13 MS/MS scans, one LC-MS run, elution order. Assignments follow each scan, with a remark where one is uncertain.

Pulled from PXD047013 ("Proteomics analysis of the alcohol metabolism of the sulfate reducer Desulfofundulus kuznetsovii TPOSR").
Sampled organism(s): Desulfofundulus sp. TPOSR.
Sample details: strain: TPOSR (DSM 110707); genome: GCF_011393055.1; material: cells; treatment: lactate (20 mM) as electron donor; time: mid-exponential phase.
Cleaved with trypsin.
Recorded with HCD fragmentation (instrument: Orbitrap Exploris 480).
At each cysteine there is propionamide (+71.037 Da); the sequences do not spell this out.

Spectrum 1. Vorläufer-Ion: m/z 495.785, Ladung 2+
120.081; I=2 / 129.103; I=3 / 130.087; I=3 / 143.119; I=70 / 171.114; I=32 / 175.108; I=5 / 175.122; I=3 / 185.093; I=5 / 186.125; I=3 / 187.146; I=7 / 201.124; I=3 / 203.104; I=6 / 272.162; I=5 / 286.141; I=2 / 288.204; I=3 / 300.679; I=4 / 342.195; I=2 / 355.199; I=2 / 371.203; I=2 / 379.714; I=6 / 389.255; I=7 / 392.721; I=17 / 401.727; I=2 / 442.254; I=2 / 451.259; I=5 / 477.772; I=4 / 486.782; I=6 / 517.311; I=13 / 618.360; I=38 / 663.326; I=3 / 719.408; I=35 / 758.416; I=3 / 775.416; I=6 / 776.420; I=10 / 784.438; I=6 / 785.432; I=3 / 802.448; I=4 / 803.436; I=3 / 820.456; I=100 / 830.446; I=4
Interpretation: AVTTTQTLR [0.99]
Bonds covered: 7 of 8
Fragment matches: 143.119 is a(2); 171.114 is b(2); 175.108 is internal-TT-28; 175.122 is y(1); 185.093 is internal-TT-18; 201.124 is internal-VT; 203.104 is internal-TT; 272.162 is b(3); 288.204 is y(2); 300.679 is y(5)-18^2+; 355.199 is b(4)-18; 389.255 is y(3); 401.727 is y(7)-18^2+; 451.259 is y(8)-18^2+; 486.782 is p-18^2+; 517.311 is y(4); 618.360 is y(5); 719.408 is y(6); 802.448 is y(7)-18; 803.436 is y(7)-17; 820.456 is y(7)

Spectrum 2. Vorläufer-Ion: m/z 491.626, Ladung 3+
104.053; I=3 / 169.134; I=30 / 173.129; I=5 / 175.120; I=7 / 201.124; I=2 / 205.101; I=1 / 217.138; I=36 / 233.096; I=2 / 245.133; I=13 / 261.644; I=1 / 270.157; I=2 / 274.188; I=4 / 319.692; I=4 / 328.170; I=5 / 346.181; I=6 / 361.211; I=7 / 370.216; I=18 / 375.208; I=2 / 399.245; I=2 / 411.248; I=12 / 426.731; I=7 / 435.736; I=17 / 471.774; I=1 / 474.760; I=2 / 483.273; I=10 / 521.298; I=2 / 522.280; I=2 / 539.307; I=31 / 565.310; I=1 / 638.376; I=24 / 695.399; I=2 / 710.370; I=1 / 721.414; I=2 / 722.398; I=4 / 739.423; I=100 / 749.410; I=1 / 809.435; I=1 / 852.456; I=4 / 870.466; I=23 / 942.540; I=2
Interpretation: VFGKVPGKEDIKR [0.90]
Bonds covered: 3 of 12
Fragment matches: 175.120 is y(1); 471.774 is b(9)^2+; 521.298 is y(9)^2+; 942.540 is b(9)

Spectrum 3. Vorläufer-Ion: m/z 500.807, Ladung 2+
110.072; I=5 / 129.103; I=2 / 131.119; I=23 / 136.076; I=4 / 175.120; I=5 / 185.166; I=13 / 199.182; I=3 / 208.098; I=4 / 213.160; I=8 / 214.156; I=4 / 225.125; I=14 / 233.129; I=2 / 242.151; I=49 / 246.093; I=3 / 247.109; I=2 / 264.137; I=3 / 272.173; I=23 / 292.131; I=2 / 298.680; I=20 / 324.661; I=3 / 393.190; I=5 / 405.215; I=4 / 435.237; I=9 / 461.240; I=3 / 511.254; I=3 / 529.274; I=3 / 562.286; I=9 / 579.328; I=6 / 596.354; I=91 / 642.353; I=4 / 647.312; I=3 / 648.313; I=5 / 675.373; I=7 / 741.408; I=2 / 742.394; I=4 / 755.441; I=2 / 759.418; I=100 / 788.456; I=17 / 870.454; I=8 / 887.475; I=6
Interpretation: VIIITGAGEK [0.90]
Bonds covered: 4 of 9
Fragment matches: 129.103 is y(1)-18; 185.166 is a(2); 213.160 is b(2); 461.240 is y(5); 562.286 is y(6); 675.373 is y(7); 788.456 is y(8)
Another precursor seems to contribute: IQYPPNIR (2+), giving 175.120 is y(1); 242.151 is b(2); 405.215 is b(3); 596.354 is y(5); 759.418 is y(6); 887.475 is y(7)

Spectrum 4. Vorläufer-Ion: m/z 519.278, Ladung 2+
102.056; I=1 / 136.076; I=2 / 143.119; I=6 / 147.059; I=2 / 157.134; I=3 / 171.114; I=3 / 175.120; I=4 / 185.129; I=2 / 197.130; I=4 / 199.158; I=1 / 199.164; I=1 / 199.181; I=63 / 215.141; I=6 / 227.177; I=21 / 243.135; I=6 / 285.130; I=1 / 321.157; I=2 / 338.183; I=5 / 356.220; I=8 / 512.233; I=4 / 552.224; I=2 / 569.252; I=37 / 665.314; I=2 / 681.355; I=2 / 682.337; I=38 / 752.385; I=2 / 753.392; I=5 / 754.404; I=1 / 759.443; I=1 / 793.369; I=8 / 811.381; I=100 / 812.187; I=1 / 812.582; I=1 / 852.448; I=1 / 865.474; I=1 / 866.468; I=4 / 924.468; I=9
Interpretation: LIEIGCYR [0.99]
Bonds covered: 7 of 7
Fragment matches: 102.056 is imm E; 136.076 is imm Y; 143.119 is internal-IG-28; 171.114 is internal-IG; 175.120 is y(1); 199.181 is a(2); 215.141 is internal-IE-28; 227.177 is b(2); 243.135 is internal-IE; 285.130 is y(4)^2+; 321.157 is y(2)-17; 338.183 is y(2); 356.220 is b(3); 512.233 is y(3); 552.224 is y(4)-17; 569.252 is y(4); 665.314 is y(5)-17; 682.337 is y(5); 793.369 is y(6)-18; 811.381 is y(6); 924.468 is y(7)

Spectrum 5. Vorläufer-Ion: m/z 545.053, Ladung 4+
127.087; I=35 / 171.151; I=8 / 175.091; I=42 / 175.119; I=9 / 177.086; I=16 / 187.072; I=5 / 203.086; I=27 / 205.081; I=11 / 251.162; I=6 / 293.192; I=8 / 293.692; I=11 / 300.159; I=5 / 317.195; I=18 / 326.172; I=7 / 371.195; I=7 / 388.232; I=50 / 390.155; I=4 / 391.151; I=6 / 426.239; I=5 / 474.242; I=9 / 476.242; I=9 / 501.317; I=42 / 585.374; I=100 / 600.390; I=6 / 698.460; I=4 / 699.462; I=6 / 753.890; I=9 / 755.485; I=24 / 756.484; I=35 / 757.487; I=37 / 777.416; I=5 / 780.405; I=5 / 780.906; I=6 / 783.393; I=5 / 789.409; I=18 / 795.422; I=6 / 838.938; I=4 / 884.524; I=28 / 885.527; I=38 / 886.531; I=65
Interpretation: VVNMHTIKPLDEEAVIAAAR [0.90]
Bonds covered: 7 of 19
Fragment matches: 171.151 is a(2); 175.119 is y(1); 251.162 is y(5)^2+; 300.159 is internal-EAV; 317.195 is y(3); 326.172 is internal-PLD; 388.232 is y(4); 501.317 is y(5); 600.390 is y(6); 753.890 is b(13)^2+; 777.416 is b(7)-18; 780.405 is b(14)-18^2+; 780.906 is b(14)-18^2+ isotope; 789.409 is b(14)^2+; 795.422 is b(7); 838.938 is b(15)^2+
Another precursor seems to contribute: AMEGLPVTIR (2+), giving 203.086 is b(2); 585.374 is y(5); 698.460 is y(6); 755.485 is y(7); 884.524 is y(8)

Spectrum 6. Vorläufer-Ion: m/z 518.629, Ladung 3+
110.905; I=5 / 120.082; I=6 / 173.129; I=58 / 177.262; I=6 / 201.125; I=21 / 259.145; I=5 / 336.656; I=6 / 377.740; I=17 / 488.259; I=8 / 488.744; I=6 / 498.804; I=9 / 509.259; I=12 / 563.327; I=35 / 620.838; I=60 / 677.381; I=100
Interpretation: SLLDEIEGIGPVRR [0.90]
Bonds covered: 5 of 13
Fragment matches: 173.129 is a(2); 201.125 is b(2); 377.740 is y(7)^2+; 498.804 is y(9)^2+; 563.327 is y(10)^2+; 620.838 is y(11)^2+; 677.381 is y(12)^2+

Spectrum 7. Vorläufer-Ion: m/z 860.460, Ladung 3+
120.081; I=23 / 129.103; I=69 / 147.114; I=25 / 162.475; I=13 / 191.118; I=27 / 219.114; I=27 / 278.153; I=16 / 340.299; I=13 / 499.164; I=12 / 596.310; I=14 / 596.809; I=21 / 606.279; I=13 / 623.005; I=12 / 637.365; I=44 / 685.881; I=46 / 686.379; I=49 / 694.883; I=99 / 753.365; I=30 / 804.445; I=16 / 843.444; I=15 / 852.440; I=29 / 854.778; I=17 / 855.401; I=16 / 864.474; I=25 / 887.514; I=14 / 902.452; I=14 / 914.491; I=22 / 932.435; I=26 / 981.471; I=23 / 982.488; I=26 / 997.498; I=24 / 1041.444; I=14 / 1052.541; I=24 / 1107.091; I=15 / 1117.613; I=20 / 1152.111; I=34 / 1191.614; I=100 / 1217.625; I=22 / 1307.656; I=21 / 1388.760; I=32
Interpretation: AFEIIREKTGKDPLEVFEQAMK [0.90]
Bonds covered: 8 of 21
Fragment matches: 120.081 is imm F; 129.103 is y(1)-18; 147.114 is y(1); 191.118 is a(2); 219.114 is b(2); 278.153 is y(2); 596.310 is y(10)^2+; 637.365 is b(11)^2+; 685.881 is b(12)-18^2+; 686.379 is b(12)-17^2+; 694.883 is b(12)^2+; 753.365 is y(6); 852.440 is y(7); 854.778 is p-17^3+; 864.474 is b(15)^2+; 981.471 is y(8); 1107.091 is b(19)-18^2+; 1191.614 is y(10); 1388.760 is b(12)

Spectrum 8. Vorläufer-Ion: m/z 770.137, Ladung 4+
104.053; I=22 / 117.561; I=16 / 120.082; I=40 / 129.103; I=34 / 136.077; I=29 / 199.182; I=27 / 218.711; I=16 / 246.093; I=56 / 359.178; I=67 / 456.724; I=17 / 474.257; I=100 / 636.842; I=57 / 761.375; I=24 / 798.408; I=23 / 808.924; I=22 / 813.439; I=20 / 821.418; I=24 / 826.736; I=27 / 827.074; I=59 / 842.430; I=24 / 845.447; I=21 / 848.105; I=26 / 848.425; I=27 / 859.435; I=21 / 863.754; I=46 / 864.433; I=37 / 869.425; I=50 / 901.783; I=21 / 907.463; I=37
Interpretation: MNLIQSLEQEQM[Oxidation]KTDIPDFRPGDTVR [0.90]
Bonds covered: 7 of 25
Fragment matches: 104.053 is imm M; 120.082 is imm F; 246.093 is b(2); 359.178 is b(3); 474.257 is y(8)^2+; 636.842 is y(11)^2+; 808.924 is y(14)^2+; 826.736 is y(21)^3+; 827.074 is y(21)^3+ isotope; 869.425 is y(22)^3+

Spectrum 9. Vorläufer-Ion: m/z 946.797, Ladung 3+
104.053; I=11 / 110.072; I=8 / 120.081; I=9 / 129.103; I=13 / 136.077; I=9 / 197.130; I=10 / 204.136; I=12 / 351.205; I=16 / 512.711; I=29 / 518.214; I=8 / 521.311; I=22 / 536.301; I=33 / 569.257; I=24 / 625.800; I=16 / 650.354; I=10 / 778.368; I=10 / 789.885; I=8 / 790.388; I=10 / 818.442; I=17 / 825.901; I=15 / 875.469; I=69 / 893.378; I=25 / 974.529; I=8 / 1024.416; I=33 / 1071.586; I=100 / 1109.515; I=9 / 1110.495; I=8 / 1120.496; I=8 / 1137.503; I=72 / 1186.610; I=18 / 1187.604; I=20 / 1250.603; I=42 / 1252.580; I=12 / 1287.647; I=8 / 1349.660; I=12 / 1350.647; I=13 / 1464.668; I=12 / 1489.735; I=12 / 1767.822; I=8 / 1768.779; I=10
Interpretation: ENRNTYDMIIVDSTDPVGPAEGLFGK [0.99]
Bonds covered: 16 of 25
Fragment matches: 104.053 is imm M; 120.081 is imm F; 129.103 is y(1)-18; 136.077 is imm Y; 197.130 is internal-PV; 204.136 is y(2); 351.205 is y(3); 512.711 is b(8)^2+; 521.311 is y(5); 536.301 is y(11)^2+; 569.257 is b(9)^2+; 625.800 is b(10)^2+; 650.354 is y(6); 818.442 is y(8); 875.469 is y(9); 893.378 is b(7); 974.529 is y(10); 1024.416 is b(8); 1071.586 is y(11); 1109.515 is a(9); 1137.503 is b(9); 1186.610 is y(12); 1187.604 is y(12) isotope; 1250.603 is b(10); 1287.647 is y(13); 1349.660 is b(11); 1464.668 is b(12); 1489.735 is y(15)

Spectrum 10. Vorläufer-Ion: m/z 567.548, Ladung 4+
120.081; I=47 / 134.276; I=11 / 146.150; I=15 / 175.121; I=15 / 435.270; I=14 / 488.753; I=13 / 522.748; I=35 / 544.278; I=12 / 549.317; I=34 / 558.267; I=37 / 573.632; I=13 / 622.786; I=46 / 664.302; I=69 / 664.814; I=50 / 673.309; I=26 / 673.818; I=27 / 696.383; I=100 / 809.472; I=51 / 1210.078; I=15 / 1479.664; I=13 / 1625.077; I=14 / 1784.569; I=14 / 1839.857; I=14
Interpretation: VALGHHADDQAETILFNFLR [0.90]
Bonds covered: 9 of 19
Fragment matches: 120.081 is imm F; 175.121 is y(1); 435.270 is y(3); 522.748 is b(10)^2+; 549.317 is y(4); 558.267 is b(11)^2+; 573.632 is b(16)^3+; 622.786 is b(12)^2+; 664.302 is b(13)-18^2+; 673.309 is b(13)^2+; 696.383 is y(5); 809.472 is y(6)

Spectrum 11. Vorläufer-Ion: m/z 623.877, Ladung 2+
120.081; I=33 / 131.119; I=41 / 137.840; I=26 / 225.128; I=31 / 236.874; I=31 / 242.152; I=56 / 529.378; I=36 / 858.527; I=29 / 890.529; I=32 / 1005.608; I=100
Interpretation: LQFTDILGVLK [0.90]
Bonds covered: 3 of 10
Fragment matches: 120.081 is imm F; 225.128 is b(2)-17; 242.152 is b(2); 529.378 is y(5); 858.527 is y(8); 1005.608 is y(9)

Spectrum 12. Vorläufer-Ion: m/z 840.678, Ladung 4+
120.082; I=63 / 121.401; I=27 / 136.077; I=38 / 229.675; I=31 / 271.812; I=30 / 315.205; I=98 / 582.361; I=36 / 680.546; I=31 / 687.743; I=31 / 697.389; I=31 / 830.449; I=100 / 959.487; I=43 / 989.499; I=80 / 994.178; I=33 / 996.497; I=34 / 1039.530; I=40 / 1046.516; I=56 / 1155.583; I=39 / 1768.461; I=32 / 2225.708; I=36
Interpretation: LAANEAGLEGLDPYLEGPTAIAFGYEDPVAPAK [0.60]
Fragment matches: 120.082 is imm F; 136.077 is imm Y; 315.205 is y(3); 582.361 is y(6); 697.389 is y(7); 989.499 is y(9); 1039.530 is b(11); 1046.516 is y(10)

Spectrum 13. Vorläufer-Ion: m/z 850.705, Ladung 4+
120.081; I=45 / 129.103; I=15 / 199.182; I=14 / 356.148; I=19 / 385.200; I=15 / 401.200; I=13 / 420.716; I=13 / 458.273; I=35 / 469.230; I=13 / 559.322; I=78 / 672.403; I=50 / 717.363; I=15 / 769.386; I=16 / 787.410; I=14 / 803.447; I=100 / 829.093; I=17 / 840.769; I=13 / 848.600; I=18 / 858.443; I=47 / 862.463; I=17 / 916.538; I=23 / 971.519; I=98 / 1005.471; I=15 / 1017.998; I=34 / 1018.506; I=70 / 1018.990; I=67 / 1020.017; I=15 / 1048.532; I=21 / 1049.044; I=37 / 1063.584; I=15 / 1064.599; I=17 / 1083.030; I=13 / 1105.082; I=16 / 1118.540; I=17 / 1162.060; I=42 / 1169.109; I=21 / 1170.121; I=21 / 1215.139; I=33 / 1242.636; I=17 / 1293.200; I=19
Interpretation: RSEAEITALPEEIAAAKEEGIQFIMLTSPVR [0.90]
Bonds covered: 11 of 30
Fragment matches: 120.081 is imm F; 356.148 is internal-PEE; 385.200 is b(7)-18^2+; 420.716 is b(8)-18^2+; 458.273 is y(4); 469.230 is internal-LPEE; 559.322 is y(5); 672.403 is y(6); 769.386 is b(7)-18; 803.447 is y(7); 858.443 is b(8); 916.538 is y(8); 971.519 is b(9); 1020.017 is b(19)^2+; 1048.532 is b(20)^2+; 1063.584 is y(9); 1105.082 is b(21)^2+; 1169.109 is b(22)^2+; 1215.139 is y(22)^2+; 1242.636 is b(23)^2+